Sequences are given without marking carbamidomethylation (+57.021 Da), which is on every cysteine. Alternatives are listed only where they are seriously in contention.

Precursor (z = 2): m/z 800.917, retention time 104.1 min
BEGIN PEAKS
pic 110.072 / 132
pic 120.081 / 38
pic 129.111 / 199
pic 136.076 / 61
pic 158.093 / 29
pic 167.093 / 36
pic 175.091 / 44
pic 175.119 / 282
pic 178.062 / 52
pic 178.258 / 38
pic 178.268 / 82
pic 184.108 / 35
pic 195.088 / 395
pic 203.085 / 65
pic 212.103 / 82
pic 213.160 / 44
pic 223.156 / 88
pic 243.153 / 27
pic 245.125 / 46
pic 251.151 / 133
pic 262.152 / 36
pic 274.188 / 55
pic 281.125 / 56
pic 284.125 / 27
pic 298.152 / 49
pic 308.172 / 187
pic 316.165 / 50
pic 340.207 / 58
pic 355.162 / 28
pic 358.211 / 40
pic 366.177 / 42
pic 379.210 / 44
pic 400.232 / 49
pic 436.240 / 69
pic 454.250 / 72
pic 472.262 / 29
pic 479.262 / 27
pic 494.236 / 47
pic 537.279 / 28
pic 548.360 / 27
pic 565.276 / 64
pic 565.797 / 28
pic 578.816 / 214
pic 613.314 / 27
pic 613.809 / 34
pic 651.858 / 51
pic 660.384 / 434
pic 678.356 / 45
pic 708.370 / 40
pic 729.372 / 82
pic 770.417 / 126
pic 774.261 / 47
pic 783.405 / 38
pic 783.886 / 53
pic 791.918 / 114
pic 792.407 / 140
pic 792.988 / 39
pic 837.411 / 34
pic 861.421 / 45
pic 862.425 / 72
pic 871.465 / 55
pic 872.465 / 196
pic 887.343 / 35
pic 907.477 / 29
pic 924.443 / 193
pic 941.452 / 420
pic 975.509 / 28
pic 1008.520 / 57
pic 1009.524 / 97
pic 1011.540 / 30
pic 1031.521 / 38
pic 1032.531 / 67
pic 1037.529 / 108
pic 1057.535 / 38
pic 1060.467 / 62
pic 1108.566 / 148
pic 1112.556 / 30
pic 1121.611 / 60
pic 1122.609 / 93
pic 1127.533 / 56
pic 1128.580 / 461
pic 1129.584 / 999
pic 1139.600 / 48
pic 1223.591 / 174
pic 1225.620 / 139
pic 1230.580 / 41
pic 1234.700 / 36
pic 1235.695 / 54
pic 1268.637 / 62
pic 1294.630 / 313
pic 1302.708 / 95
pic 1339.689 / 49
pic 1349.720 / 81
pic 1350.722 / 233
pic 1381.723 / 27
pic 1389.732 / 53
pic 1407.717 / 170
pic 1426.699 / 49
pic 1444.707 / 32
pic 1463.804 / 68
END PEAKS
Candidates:
#1 AMIEQRPDWVLSR - 0.99
Modified residues: none
Elemental formula: C70H113N21O20S
Calculated monoisotopic mass: 1599.8191 Da
Share of listed intensity explained: 25%
Bond coverage: 8 of 12
Protein: Isoleucine--tRNA ligase (ileS, Q2KBZ3)
Protein's organism: Rhizobium etli
Observed mass: 1599.819 Da
Stretches of unproven order: A1-M2, I3-E4, Q5-R6, P7-D8
Ion assignments:
158.093 → y1-NH3
175.091 → a2
175.119 → y1
203.085 → b2
245.125 → y2-NH3
262.152 → y2
358.211 → y3-NH3
578.816 → y9++
613.809 → b10++
660.384 → y5
729.372 → b6
791.918 → parent-H2O++
792.407 → parent-NH3++
872.465 → y7
941.452 → b8
1011.540 → y8-NH3
1127.533 → b9
1139.600 → y9-NH3
1268.637 → y10-NH3
1339.689 → b11
1381.723 → y11-NH3
Apparently also in the isolation window: GHIADAISETGFEVR, 2+, precursor 801.40. Ions: b2 195.088, y2 274.188, b3 308.172, b4 379.210, b5 494.236, b6 565.276, b7 678.356, y6 708.370, y7 837.411, y8 924.443, y9 1037.529, y10 1108.566, y11 1223.591, y12 1294.630, y13 1407.717

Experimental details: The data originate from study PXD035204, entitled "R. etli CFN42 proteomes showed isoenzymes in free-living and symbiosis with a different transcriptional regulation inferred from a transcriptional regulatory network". The sample derives from Rhizobium etli CFN 42. Recorded for this sample: strain: CFN42; material: free-living cells; setting: free-living culture; time: 6 h growth; medium: minimal medium with ammonium chloride and succinate. The digest was prepared with trypsin. The peptide ions were fragmented by HCD; the mass spectrometer was LTQ.